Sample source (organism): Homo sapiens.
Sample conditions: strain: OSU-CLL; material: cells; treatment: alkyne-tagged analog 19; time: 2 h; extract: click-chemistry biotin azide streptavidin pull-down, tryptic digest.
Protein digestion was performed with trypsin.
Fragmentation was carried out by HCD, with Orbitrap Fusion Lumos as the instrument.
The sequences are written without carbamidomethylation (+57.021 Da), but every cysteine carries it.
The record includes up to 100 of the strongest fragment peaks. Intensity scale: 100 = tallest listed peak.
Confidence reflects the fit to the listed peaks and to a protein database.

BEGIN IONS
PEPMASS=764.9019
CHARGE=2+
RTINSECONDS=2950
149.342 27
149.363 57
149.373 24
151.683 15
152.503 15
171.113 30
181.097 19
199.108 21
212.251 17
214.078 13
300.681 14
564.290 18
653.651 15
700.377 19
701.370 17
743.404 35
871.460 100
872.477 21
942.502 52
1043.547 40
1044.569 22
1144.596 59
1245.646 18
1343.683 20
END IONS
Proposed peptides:
1. SVPTTTAGATEAGPLR - 90%
PTMs: none | Formula: C64H109N19O24 | Theoretical neutral mass: 1527.7893 Da | Mass error: -0.0 ppm | Backbone bonds with an ion: 6 of 15 | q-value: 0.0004 | Neutral mass: 1527.789 Da
Annotation: 171.113 int PT-28 | 181.097 int PT-18 | 199.108 int PT | 564.290 y12-17(2+) | 743.404 y7 | 871.460 y9 | 942.502 y10 | 1043.547 y11 | 1144.596 y12 | 1245.646 y13